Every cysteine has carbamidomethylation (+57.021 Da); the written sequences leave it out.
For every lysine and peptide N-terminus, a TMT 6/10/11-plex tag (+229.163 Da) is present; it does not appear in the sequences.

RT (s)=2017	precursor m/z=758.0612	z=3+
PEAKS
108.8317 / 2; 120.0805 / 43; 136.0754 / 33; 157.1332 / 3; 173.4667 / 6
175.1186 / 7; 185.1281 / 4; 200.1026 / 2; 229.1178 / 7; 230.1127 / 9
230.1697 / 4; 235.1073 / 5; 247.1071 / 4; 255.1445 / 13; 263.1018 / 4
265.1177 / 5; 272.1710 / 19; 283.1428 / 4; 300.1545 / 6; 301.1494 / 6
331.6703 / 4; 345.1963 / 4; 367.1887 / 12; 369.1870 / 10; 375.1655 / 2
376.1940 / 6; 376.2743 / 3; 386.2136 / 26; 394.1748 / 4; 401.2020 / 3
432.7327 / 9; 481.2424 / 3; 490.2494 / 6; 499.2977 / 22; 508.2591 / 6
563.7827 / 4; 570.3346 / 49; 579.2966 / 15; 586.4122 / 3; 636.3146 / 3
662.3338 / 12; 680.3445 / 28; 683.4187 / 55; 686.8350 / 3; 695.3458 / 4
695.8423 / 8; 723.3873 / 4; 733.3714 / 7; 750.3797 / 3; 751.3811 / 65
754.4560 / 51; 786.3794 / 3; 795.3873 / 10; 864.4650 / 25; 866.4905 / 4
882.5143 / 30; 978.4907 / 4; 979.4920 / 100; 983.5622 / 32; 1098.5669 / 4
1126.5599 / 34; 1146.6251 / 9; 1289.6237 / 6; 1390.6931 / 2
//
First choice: DYATAIDFYTQAIAINPR
Est. probability: 0.99
PTMs: only the fixed ones
Molecular formula: C101[13C]4H159N24[15N]O31
Calculated monoisotopic mass: 2271.1738 Da
Cleavages seen: 17 of 17
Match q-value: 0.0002
Source protein: Small glutamine-rich tetratricopeptide repeat-containing protein 2-like protein (CTHT_0031300, G0S4K2)
Protein positions: 126-143
Ion assignments:
m/z 120.08: F immonium
m/z 136.08: Y immonium
m/z 157.13: int. AI-28
m/z 175.12: y(1)
m/z 185.13: int. AI
m/z 200.10: int. QA
m/z 229.12: int. ID
m/z 230.11: int. TQ
m/z 230.17: whole tag
m/z 235.11: int. YA
m/z 247.11: int. YT-18
m/z 255.14: y(2)-17
m/z 263.10: int. DF
m/z 265.12: int. YT
m/z 272.17: y(2)
m/z 300.15: int. AID
m/z 301.15: int. TQA
m/z 345.20: b(1)
m/z 369.19: y(3)-17
m/z 386.21: y(3)
m/z 401.20: int. TAID
m/z 490.25: b(2)-18
m/z 499.30: y(4)
m/z 508.26: b(2)
m/z 570.33: y(5)
m/z 579.30: b(3)
m/z 662.33: b(4)-18
m/z 680.34: b(4)
m/z 683.42: y(6)
m/z 723.39: a(5)
m/z 733.37: b(5)-18
m/z 751.38: b(5)
m/z 754.46: y(7)
m/z 864.47: b(6)
m/z 882.51: y(8)
m/z 979.49: b(7)
m/z 983.56: y(9)
m/z 1098.57: a(8)
m/z 1126.56: b(8)
m/z 1146.63: y(10)
m/z 1289.62: b(9)

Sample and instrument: Source species: Thermochaetoides thermophila. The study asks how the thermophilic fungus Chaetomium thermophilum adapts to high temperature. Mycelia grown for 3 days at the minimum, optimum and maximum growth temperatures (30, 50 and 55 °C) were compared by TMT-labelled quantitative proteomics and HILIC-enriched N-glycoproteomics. Conditions of this sample: strain: CGMCC 3.17990; material: mycelium; medium: CCM medium; time: 3 days growth; temperature: 30, 50 and 55 °C mixed in one TMT set; fraction: 15. Proteolysis: trypsin. Setup: Q Exactive Plus, HCD.